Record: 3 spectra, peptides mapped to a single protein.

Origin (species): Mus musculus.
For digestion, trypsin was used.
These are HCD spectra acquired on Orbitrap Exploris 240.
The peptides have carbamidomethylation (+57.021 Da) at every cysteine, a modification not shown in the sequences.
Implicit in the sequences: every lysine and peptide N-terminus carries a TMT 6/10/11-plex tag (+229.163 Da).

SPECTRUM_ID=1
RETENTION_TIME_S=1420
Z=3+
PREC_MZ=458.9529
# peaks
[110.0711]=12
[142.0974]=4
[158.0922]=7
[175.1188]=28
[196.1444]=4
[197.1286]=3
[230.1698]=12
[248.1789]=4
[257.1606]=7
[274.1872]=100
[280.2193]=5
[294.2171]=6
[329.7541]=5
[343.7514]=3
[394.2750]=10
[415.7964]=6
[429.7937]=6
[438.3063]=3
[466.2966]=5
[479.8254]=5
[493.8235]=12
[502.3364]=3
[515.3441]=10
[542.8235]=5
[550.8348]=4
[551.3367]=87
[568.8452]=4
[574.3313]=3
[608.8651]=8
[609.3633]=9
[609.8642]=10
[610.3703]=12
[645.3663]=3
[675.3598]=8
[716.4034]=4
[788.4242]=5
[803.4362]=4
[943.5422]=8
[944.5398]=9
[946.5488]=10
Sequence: KVTAQDVR
Estimated probability: 0.99
Competing matches: nothing close
Interpreted peaks:
175.12,y1 +R
274.19,y2 +V
788.42,y7
294.22,b1²⁺ +K
343.75,b2²⁺ +V
394.28,b3²⁺ +T
429.79,b4²⁺ +A
493.82,b5²⁺ +Q
551.34,b6²⁺ +D
158.09,y1-NH3
257.16,y2-NH3
542.82,b6-NH3²⁺
230.17,whole tag

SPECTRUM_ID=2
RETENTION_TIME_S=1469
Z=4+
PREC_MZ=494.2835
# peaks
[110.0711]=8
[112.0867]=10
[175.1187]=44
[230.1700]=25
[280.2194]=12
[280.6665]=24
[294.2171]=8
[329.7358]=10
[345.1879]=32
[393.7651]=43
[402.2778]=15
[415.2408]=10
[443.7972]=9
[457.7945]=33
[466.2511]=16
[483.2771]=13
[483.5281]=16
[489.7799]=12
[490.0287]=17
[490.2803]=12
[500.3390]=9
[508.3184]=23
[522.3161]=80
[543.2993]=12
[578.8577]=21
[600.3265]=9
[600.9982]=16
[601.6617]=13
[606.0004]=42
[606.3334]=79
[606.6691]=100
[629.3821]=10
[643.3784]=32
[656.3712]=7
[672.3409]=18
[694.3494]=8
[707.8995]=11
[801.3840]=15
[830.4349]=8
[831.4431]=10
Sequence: KAQQELEEQTRR
Estimated probability: 0.99
Competing matches: nothing close
Interpreted peaks:
175.12,y1 +R
280.67,y4²⁺ +QTR
345.19,y5²⁺ +E
466.25,y7²⁺ +LE
694.35,y11²⁺
294.22,b1²⁺ +K
329.74,b2²⁺ +A
393.77,b3²⁺ +Q
457.79,b4²⁺ +Q
522.32,b5²⁺ +E
578.86,b6²⁺ +L
643.38,b7²⁺ +E
707.90,b8²⁺ +E
415.24,y3-NH3
543.30,y4-NH3
672.34,y5-NH3
801.38,y6-NH3
489.78,prec-H2O⁴⁺
490.03,prec-NH3⁴⁺
112.09,imm. R-NH3
230.17,whole tag
490.28,prec-NH3⁴⁺ isotope

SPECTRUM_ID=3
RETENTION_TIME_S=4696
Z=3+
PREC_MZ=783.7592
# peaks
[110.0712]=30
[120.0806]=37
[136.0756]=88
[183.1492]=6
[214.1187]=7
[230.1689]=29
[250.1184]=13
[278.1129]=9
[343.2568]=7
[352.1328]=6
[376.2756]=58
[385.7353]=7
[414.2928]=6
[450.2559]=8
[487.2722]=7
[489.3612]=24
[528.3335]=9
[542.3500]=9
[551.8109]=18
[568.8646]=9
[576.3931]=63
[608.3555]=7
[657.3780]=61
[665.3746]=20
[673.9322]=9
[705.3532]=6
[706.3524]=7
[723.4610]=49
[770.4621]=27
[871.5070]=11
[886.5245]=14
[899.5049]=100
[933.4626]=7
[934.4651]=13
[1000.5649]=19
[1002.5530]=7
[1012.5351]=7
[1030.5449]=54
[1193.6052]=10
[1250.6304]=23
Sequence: IAQDLEMYGVNYFSIK
Estimated probability: 0.99
Competing matches: nothing close
Interpreted peaks:
376.28,y1 +K
489.36,y2 +I
576.39,y3 +S
723.46,y4 +F
886.52,y5 +Y
1000.56,y6 +N
343.26,b1 +I
414.29,b2 +A
542.35,b3 +Q
657.38,b4 +D
770.46,b5 +L
899.50,b6 +E
1030.54,b7 +M
1193.61,b8 +Y
1250.63,b9 +G
1012.54,b7-H2O
871.51,a6
1002.55,a7
214.12,internal VN
250.12,internal NY-CO
278.11,internal NY
352.13,internal MYG
120.08,imm. F
136.08,imm. Y
230.17,whole tag

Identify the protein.
Moesin (Msn, P26041).

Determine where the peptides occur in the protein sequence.
KVTAQDVR (64-71), IAQDLEMYGVNYFSIK (194-209), KAQQELEEQTRR (360-371).

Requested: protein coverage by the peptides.
Of the 577 residues in the protein, the peptides cover 36, or 6%.